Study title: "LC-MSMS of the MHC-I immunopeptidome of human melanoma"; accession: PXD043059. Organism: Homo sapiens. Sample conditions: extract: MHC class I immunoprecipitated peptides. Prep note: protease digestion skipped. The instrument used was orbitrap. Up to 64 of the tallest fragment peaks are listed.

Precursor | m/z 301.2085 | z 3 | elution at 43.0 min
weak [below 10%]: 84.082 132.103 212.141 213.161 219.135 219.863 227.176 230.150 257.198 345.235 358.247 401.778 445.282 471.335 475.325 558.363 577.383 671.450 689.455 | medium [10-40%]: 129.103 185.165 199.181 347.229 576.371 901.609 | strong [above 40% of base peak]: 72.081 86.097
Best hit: VLLTKKSL (99%)
Mods: none; Theoretical neutral mass: 900.6008 Da; Precursor mass error: +3.2 ppm; Intensity explained: 92%; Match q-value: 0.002; Protein: Fatty acid synthase (FASN, P49327); Protein positions: 231-238; Species: Homo sapiens
Annotation: 132.103: y1, 219.135: y2, 347.229: y3, 475.325: y4, 576.371: y5, 689.455: y6, 345.235: y6++, 401.778: y7++, 213.161: b2, 558.363: y5-H2O, 671.450: y6-H2O, 185.165: a2, 901.609: parent, 199.181: int LL-CO, 212.141: int TK-H2O, 227.176: int LL, 230.150: int TK, 257.198: int KK, 358.247: int TKK, 445.282: int TKKS, 72.081: imm V, 84.082: imm K-NH3, 86.097: imm L/I